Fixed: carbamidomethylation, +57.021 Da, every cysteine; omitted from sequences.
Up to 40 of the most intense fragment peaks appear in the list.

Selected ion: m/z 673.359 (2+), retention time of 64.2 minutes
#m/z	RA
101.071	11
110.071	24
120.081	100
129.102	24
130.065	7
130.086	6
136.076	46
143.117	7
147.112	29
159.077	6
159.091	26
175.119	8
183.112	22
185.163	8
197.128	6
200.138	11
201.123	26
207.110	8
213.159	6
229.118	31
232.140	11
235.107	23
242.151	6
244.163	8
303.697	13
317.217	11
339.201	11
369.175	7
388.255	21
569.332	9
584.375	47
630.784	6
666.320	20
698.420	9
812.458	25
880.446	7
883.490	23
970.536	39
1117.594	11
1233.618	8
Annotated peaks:
147.112 y1 +K
317.217 y3 +AV
388.255 y4 +A
584.375 y6 +PV
698.420 y7 +N
812.458 y8 +N
883.490 y9 +A
970.536 y10 +S
1117.594 y11 +F
229.118 b2 +ID
129.102 y1-H2O
130.086 y1-NH3
201.123 a2
159.077 int(SA)
197.128 int(PV)
207.110 int(FS-CO)
235.107 int(FS)
242.151 int(VAA)
339.201 int(PVAA)
120.081 imm. F
Rank 1: IDFSANNPVAAVK (confidence 99%)
Chemical formula: C60H96N16O19 | Bonds covered: 9 of 12 | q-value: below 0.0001 | Organism: Streptococcus mutans | Observed mass: 1344.703 Da

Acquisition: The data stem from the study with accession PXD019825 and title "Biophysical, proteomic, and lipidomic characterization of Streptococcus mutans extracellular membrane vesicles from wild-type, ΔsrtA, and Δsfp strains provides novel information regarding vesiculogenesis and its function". Source species: Streptococcus mutans serotype C. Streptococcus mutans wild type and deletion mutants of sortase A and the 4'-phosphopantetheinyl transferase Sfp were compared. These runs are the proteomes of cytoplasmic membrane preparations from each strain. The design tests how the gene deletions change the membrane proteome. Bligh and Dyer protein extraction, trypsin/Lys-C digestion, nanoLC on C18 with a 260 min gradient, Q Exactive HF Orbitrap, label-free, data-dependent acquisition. Sample details: material: cytoplasmic membrane; medium: Terleckyj defined medium; genotype: srtA deletion. Peptides were produced with trypsin as the protease. MS used: Q Exactive HF.